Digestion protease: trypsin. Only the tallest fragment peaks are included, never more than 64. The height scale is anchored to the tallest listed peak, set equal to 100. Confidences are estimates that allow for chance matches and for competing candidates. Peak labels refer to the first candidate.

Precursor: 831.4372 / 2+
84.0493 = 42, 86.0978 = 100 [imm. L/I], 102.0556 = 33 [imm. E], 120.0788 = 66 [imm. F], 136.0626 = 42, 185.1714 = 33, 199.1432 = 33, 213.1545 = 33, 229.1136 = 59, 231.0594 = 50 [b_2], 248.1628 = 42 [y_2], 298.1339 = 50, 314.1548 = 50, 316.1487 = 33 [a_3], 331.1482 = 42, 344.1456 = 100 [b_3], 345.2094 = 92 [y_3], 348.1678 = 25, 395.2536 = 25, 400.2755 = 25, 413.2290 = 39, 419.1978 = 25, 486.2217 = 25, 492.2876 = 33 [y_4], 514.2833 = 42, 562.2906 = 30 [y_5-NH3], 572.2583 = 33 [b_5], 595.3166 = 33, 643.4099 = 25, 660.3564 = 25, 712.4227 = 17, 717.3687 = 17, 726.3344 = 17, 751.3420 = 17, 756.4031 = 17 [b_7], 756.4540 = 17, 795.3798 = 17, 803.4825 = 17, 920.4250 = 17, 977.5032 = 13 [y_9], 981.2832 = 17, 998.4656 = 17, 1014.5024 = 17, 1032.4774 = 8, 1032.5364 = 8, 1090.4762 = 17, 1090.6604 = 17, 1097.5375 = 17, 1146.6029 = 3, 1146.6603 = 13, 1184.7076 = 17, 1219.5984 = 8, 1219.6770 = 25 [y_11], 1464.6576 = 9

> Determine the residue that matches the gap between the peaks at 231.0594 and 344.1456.
The distance between the peaks is 113.0862, which fits the residue mass of leucine or isoleucine (L/I), 113.0841.

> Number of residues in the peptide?
15 residues.

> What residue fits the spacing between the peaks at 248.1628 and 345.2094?
The spacing of 97.0466 matches proline (P), whose residue mass is 97.0528.

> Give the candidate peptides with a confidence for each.
DDLVELAVVESFPTK
Chance of being right: 99%
Runners-up: n/a

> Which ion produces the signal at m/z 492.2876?
That peak, m/z 492.2876, is y_4: the last 4 residues (FPTK), charge 1+.